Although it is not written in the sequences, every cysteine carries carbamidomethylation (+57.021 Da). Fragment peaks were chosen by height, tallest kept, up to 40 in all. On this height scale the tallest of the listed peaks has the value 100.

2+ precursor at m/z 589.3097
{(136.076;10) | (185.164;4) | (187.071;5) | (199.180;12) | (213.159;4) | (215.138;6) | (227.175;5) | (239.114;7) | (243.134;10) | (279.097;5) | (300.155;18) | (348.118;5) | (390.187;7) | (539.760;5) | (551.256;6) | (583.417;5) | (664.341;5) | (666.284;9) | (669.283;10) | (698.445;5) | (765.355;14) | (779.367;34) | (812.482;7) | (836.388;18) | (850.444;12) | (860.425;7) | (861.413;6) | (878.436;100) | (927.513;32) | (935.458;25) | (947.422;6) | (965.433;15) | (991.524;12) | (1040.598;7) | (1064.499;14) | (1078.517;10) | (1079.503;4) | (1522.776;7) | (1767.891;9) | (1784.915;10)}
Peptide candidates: no reliable match
Neutral mass: 1176.605 Da

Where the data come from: Sample source (organism): Homo sapiens. The enzyme used for digestion was trypsin. Acquisition was done on Orbitrap Fusion Lumos. Fragment m/z values are singly charged equivalents where a charge could be assigned, and as recorded otherwise.